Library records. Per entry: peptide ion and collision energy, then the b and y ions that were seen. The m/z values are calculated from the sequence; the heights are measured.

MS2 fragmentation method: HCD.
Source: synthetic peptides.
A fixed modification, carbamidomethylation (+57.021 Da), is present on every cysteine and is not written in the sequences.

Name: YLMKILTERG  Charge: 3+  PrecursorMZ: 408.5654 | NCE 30
```
"232.14","10" <y2>
"277.15","18" <b2>
"361.18","17" <y3>
"408.20","17" <b3>
"408.75","39" <y7^2+>
"462.23","68" <y4>
"474.27","21" <y8^2+>
"530.81","7" <y9^2+>
"575.31","94" <y5>
"649.37","7" <b5>
"688.40","100" <y6>
"816.49","29" <y7>
"947.53","4" <y8>
```

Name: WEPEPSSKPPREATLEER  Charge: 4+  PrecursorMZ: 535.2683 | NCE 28
```
"175.12","2" <y1>
"217.11","2" <y3^2+>
"304.16","6" <y2>
"316.13","21" <b2>
"399.88","3" <y10^3+>
"500.60","1" <y13^3+>
"532.95","81" <y14^3+>
"550.79","2" <y9^2+>
"575.96","4" <y15^3+>
"599.31","27" <y10^2+>
"608.31","100" <y16^3+>
"646.33","1" <b11^2+>
"647.34","3" <y5>
"651.33","5" <y17^3+>
"655.32","1" <b17^3+>
"663.36","4" <y11^2+>
"706.88","7" <y12^2+>
"750.39","6" <y13^2+>
"798.92","81" <y14^2+>
"863.44","4" <y15^2+>
```

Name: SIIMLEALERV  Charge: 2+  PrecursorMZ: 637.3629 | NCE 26
```
"201.12","68" <b2>
"274.19","13" <y2>
"314.21","52" <b3>
"403.23","17" <y3>
"415.24","6" <y7^2+>
"445.25","24" <b4>
"516.31","23" <y4>
"537.30","20" <y9^2+>
"558.33","6" <b5>
"578.82","5" <b10^2+>
"587.35","38" <y5>
"687.37","5" <b6>
"716.39","88" <y6>
"829.48","89" <y7>
"960.52","100" <y8>
"1073.60","67" <y9>
```

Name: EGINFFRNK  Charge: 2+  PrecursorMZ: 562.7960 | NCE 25
```
"147.11","17" <y1>
"187.07","41" <b2>
"261.16","18" <y2>
"300.16","23" <b3>
"356.20","5" <y5^2+>
"413.22","55" <y6^2+>
"414.20","13" <b4>
"417.26","26" <y3>
"469.76","50" <y7^2+>
"498.27","90" <y8^2+>
"561.27","10" <b5>
"564.33","81" <y4>
"708.34","2" <b6>
"711.39","64" <y5>
"825.44","100" <y6>
"864.44","10" <b7>
"938.52","6" <y7>
"978.48","17" <b8>
"995.54","2" <y8>
```

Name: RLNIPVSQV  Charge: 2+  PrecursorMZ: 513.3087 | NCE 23
```
"118.09","7" <y1>
"246.14","15" <y2>
"249.16","1" <b4^2+>
"270.19","1" <b2>
"297.69","42" <b5^2+>
"333.18","24" <y3>
"347.22","23" <b6^2+>
"384.24","3" <b3>
"390.74","14" <b7^2+>
"432.25","1" <y4>
"454.77","6" <b8^2+>
"497.32","89" <b4>
"529.30","41" <y5>
"594.37","2" <b5>
"642.38","1" <y6>
"693.44","100" <b6>
"780.47","33" <b7>
"908.53","22" <b8>
```

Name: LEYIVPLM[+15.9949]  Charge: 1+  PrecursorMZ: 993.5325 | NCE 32
```
"166.05","22" <y1>
"243.13","18" <b2>
"279.14","16" <y2>
"376.19","100" <y3>
"406.20","56" <b3>
"475.26","13" <y4>
"519.28","12" <b4>
"588.34","1" <y5>
"618.35","2" <b5>
"715.40","1" <b6>
```

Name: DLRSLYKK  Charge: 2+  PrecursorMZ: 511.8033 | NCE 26
```
"147.11","50" <y1>
"229.12","1" <b2>
"275.21","10" <y2>
"385.22","2" <b3>
"397.75","2" <y6^2+>
"438.27","2" <y3>
"438.75","5" <b7^2+>
"454.29","100" <y7^2+>
"472.25","1" <b4>
"585.34","9" <b5>
"638.39","2" <y5>
"748.40","32" <b6>
"876.49","57" <b7>
```

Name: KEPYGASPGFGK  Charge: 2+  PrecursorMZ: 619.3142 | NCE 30
```
"147.11","3" <y1>
"204.13","9" <y2>
"258.14","12" <b2>
"351.20","2" <y3>
"355.20","2" <b3>
"408.22","1" <y4>
"442.22","3" <y9^2+>
"490.75","77" <y10^2+>
"505.28","33" <y5>
"518.26","3" <b4>
"555.27","3" <y11^2+>
"575.28","1" <b5>
"592.31","15" <y6>
"646.32","2" <b6>
"663.35","5" <y7>
"720.37","33" <y8>
"733.35","3" <b7>
"883.43","19" <y9>
"887.43","2" <b9>
"980.48","100" <y10>
"1034.49","3" <b10>
"1091.52","5" <b11>
"1109.53","11" <y11>
```

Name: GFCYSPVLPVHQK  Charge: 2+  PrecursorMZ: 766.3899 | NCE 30
```
"147.11","4" <y1>
"205.10","8" <b2>
"275.17","5" <y2>
"365.13","48" <b3>
"412.23","24" <y3>
"459.28","5" <y8^2+>
"502.80","2" <y9^2+>
"511.30","3" <y4>
"528.19","2" <b4>
"608.35","78" <y5>
"615.22","8" <b5>
"664.34","7" <y11^2+>
"721.44","21" <y6>
"737.88","4" <y12^2+>
"811.34","3" <b7>
"820.50","5" <y7>
"917.56","100" <y8>
"924.43","5" <b8>
"1004.59","53" <y9>
"1167.65","26" <y10>
"1257.61","1" <b11>
"1327.68","4" <y11>
```

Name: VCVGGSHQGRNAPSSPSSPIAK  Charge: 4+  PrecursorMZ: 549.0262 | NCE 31
```
"147.11","8" <y1>
"218.15","11" <y2>
"260.11","39" <b2>
"350.21","27" <y7^2+>
"359.17","3" <b3>
"393.72","3" <y8^2+>
"408.53","2" <b12^3+>
"428.29","8" <y4>
"485.76","5" <y10^2+>
"498.90","2" <b15^3+>
"515.32","4" <y5>
"521.28","1" <y11^2+>
"531.25","3" <b16^3+>
"545.29","7" <y16^3+>
"560.25","2" <b6>
"560.26","2" <b17^3+>
"574.30","2" <y17^3+>
"593.30","4" <y18^3+>
"602.35","10" <y6>
"612.31","46" <y19^3+>
"645.33","100" <y20^3+>
"684.87","8" <y14^2+>
"697.31","2" <b7>
"698.68","72" <y21^3+>
"704.33","7" <b14^2+>
"747.85","6" <b15^2+>
"748.89","10" <y15^2+>
"786.44","5" <y8>
"817.42","5" <y16^2+>
"825.37","2" <b8>
"873.47","4" <y9>
"883.41","3" <b18^2+>
"889.45","3" <y18^2+>
"917.96","14" <y19^2+>
"970.52","6" <y10>
```

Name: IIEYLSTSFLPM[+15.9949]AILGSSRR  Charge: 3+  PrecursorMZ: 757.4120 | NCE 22
```
"175.12","1" <y1>
"227.18","48" <b2>
"338.20","1" <y6^2+>
"356.22","30" <b3>
"519.28","29" <b4>
"552.30","6" <y10^2+>
"608.85","7" <y11^2+>
"632.37","19" <b5>
"682.38","24" <y12^2+>
"719.40","4" <b6>
"725.90","26" <y13^2+>
"776.42","31" <y14^2+>
"819.94","100" <y15^2+>
"820.45","85" <b7>
"876.48","40" <y16^2+>
"907.48","1" <b8>
"958.01","34" <y17^2+>
"1022.53","68" <y18^2+>
"1079.07","3" <y19^2+>
"1167.63","1" <b10>
```